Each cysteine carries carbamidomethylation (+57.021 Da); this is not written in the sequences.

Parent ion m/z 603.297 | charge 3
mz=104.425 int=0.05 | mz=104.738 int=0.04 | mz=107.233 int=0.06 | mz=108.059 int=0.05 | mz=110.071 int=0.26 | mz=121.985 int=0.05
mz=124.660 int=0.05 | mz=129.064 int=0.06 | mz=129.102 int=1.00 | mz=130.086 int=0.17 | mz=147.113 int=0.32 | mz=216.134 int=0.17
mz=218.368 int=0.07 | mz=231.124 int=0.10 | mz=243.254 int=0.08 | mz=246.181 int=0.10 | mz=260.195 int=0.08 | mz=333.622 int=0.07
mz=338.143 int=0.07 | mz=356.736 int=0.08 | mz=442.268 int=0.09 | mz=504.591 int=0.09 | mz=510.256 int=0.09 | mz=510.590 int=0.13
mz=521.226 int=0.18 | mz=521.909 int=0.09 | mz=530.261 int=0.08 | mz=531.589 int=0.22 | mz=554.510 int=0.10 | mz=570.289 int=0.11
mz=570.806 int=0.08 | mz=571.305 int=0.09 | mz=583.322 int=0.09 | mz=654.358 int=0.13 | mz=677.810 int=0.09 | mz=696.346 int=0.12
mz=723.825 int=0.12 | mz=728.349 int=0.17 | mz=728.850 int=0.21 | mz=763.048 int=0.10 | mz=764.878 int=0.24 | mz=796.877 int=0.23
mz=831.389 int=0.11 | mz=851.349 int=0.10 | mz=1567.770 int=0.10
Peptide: SKHTSM(+15.99)TDHLAEHAVK
Confidence in the match: very high
Mods: oxidation on M6 | Intensity explained: 64%
Peak assignments:
110.071  H immonium
129.102  y(1)-H2O
130.086  y(1)-NH3
147.113  y(1)
216.134  b(2)
246.181  y(2)
338.143  int(AEH)
521.226  b(9)^2
531.589  y(14)^3
583.322  y(5)
654.358  y(6)
677.810  b(12)^2
696.346  y(13)-CH4SO^2
728.349  y(13)^2
728.850  y(13)^2 iso1
764.878  y(14)-CH4SO^2
796.877  y(14)^2
831.389  b(15)^2

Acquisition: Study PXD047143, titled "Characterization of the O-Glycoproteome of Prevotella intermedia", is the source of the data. Species: Prevotella intermedia ATCC 25611 = DSM 20706. Conditions of this sample: strain: ATCC 25611. Proteins were proteolysed with trypsin. The instrument was Orbitrap Fusion Lumos.